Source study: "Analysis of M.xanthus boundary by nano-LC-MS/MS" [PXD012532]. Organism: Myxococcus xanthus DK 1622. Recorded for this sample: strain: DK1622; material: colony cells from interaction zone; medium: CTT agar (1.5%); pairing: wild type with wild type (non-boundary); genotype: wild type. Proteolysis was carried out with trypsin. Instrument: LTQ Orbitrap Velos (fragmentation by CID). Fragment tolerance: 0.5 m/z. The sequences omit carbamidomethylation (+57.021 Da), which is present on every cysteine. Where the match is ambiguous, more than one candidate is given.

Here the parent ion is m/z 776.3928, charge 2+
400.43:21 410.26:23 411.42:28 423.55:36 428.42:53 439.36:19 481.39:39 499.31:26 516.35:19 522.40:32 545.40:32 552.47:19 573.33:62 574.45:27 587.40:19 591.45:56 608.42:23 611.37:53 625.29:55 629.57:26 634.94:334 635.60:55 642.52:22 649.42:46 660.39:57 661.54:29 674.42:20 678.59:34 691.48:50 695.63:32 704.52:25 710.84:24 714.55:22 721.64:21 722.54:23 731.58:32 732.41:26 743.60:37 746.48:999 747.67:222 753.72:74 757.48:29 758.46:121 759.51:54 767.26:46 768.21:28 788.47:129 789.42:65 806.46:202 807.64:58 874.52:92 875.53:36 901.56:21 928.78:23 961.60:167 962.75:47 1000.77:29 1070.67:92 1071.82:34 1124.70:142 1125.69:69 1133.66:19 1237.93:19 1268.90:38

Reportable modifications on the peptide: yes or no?
No reportable modification.

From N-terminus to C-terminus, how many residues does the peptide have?
Residue count: 14.

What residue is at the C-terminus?
R, arginine.

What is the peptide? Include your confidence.
GSLGLYSQPPETFR, probability 99%

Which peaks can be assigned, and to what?
746.48 = y6, 747.67 = y6 isotope, 806.46 = b8, 961.60 = y8, 1124.70 = y9, 788.47 = b8-H2O, 874.52 = y7, 1125.69 = y9 isotope, 573.33 = b6-H2O, 807.64 = b8 isotope, 660.39 = b7-H2O, 591.45 = b6, 428.42 = b5, 962.75 = y8 isotope, 649.42 = y5, 481.39 = y8++, 678.59 = b7, 661.54 = b7-H2O isotope, 574.45 = b6-H2O isotope, 704.52 = y12++, 410.26 = b5-H2O, 400.43 = a5, 552.47 = y4

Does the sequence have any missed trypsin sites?
None present.